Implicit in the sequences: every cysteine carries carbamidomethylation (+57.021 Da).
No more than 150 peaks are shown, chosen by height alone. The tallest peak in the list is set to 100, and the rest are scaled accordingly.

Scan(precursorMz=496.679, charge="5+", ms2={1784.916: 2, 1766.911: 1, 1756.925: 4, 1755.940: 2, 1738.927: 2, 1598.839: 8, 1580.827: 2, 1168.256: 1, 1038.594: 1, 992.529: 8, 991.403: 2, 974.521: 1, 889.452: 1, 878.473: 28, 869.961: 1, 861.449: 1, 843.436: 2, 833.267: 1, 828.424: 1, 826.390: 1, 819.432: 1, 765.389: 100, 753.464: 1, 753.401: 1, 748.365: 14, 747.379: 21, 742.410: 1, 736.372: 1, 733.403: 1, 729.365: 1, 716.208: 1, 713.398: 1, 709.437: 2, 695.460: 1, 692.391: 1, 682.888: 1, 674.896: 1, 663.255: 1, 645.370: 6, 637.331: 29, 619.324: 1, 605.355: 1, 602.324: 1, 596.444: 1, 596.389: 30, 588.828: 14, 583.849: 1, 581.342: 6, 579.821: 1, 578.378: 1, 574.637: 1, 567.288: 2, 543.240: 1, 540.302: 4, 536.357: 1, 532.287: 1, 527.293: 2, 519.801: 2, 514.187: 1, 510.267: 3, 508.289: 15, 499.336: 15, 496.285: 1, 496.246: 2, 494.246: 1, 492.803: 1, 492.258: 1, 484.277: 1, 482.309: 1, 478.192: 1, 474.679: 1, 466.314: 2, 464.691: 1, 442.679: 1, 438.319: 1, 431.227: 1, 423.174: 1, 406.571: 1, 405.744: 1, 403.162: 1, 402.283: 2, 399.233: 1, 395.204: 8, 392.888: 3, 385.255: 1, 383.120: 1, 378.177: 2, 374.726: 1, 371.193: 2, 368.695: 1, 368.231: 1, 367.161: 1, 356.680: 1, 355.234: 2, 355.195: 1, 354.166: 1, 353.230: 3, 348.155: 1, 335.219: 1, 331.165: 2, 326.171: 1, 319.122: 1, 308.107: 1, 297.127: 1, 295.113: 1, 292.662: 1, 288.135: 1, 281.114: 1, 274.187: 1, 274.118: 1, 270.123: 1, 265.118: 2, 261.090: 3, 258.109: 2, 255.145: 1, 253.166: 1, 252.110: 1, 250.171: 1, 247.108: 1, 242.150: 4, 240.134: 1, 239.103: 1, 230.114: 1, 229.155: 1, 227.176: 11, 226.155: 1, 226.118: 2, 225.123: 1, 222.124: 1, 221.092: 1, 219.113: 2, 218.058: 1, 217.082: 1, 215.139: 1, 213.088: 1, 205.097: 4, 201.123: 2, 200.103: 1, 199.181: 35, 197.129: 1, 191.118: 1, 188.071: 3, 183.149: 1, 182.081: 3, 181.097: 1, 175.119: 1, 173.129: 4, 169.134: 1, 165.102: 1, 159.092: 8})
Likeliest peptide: RPVIDKTLDKSETDWVPPKVR
ID confidence: almost certain, 99%
Modified residues: none
Calculated mass: 2478.3595 Da
Explained intensity: 20%
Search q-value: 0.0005
Source protein: Succinate dehydrogenase [ubiquinone] flavoprotein subunit, mitochondrial (sdha-2, O44954)
Species: Caenorhabditis elegans
Precursor neutral mass: 2478.359 Da
Specificity: one end was not made by the enzyme
Stretches of unproven order: R1-V3, L8-D9, S11-T13
Annotated peaks: y1 (175.119), y2 (274.187), y3 (402.283), y4 (499.336), y4^2 (250.171), y5 (596.389), y6 (695.460), b3 (353.230), b4 (466.314), b5 (581.342), b6 (709.437), b7^2 (405.744), b9 (1038.594), b9^2 (519.801), b10^2 (583.849), b13^2 (742.410), b14 (1598.839), b15 (1784.916), y3-17 (385.255), y4-17 (482.309), y9-18^2 (540.302), b3-18 (335.219), b13-18^2 (733.403), b14-18 (1580.827), b15-18 (1766.911), a4 (438.319), a15 (1756.925), TDW internal (403.162), W immonium (159.092)

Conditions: The sample was sourced from Caenorhabditis elegans. Sample conditions: strain: syp-4::ha(ie29); gfp::cosa-1(meIs8); genotype: HA-tagged SYP-4, GFP-tagged COSA-1; material: meiotic nuclei from germline; time: young adult (48 hours after L1); medium: peptone-enriched nematode growth medium with E. coli OP50; treatment: bait: anti-HA antibody (SYP-4::HA); extract: anti-HA immunoprecipitation, in-gel digestion. Digestion enzyme: chymotrypsin.